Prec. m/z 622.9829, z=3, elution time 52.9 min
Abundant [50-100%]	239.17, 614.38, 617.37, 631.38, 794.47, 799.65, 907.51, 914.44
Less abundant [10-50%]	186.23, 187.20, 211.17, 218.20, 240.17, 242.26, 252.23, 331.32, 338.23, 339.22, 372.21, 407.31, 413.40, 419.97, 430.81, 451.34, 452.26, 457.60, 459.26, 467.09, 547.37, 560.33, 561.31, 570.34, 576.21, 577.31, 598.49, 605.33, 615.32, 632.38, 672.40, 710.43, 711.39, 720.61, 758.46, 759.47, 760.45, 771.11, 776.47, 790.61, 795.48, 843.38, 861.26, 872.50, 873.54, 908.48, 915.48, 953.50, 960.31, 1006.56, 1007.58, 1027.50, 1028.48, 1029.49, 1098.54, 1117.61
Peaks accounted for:
mz,ion
331.32,y(3)
547.37,y(5)
710.43,y(6)
419.97,y(7)++
953.50,y(8)
598.49,y(10)++
720.61,y(12)++
771.11,y(13)++
799.65,y(14)++
576.21,y(15)+++
672.40,b(6)
914.44,b(8)
861.26,b(15)++
252.23,b(2)-H2O
242.26,a(2) or y(2)-H2O
617.37,prec-H2O+++
711.39,y(6) iso1
915.48,b(8) iso1
Peptide: (fo)-LKGTEDELDKYSEALK
Assignment confidence: favoured, 80%
Close rivals: LK(fo)GTEDELDKYSEALK [outside chance, 5%]
Positional isomers that this scan does not fully resolve.
Precursor neutral mass: 1865.927 Da

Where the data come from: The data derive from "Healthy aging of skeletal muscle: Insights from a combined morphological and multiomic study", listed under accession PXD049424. Organism(s): Homo sapiens. Cleaved with trypsin. Instrument: Orbitrap Fusion Lumos; fragmentation: HCD. Fragment tolerance: 0.5 m/z.